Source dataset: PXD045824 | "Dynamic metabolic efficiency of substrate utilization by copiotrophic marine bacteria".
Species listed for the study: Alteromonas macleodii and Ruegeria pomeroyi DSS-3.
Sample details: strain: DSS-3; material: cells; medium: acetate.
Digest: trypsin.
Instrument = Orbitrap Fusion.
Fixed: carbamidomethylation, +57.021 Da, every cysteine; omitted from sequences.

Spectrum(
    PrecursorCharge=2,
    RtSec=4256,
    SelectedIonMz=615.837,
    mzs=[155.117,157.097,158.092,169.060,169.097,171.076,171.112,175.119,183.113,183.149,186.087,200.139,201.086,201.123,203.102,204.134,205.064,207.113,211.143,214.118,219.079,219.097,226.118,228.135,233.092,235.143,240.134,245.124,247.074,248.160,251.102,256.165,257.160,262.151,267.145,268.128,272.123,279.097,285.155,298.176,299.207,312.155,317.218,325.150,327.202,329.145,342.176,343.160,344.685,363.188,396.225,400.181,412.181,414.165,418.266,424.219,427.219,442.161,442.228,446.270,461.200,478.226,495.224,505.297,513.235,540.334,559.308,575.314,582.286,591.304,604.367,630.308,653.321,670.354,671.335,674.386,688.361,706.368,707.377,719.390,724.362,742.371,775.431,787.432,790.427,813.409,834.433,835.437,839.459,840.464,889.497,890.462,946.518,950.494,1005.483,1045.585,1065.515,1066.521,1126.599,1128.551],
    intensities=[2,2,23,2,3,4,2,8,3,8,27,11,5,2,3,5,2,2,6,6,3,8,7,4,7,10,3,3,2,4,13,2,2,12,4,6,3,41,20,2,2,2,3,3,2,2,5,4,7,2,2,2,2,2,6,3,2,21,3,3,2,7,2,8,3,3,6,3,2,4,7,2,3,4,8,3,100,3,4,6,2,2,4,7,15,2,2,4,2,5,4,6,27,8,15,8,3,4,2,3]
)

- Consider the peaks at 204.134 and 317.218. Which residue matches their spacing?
  A difference of 113.084 is observed; it matches leucine or isoleucine (L/I), residue mass 113.084.

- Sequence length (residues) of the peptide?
  13 residues long.

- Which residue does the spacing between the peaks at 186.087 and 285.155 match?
  Spacing 99.068 -> valine (V), residue mass 99.068.

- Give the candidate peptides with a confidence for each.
  NAVGVADVSTLGK
How sure: very strong

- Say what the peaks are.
  204.134 y2, 317.218 y3, 418.266 y4, 505.297 y5, 604.367 y6, 719.390 y7, 790.427 y8, 889.497 y9, 946.518 y10, 1045.585 y11, 186.087 b2, 285.155 b3, 342.176 b4, 813.409 b9, 299.207 y3-H2O, 169.060 b2-NH3, 267.145 b3-H2O, 268.128 b3-NH3, 325.150 b4-NH3, 424.219 b5-NH3, 158.092 a2, 257.160 a3, 228.135 internal AVG, 256.165 internal VGV, 327.202 internal AVGV, 343.160 internal GVAD
Further peaks fit a co-eluting peptide: YDYVPISESR [z=2] - 175.119 y1, 262.151 y2, 279.097 b2, 442.161 b3, 478.226 y4, 591.304 y5, 688.361 y6, 787.432 y7, 950.494 y8, 1065.515 y9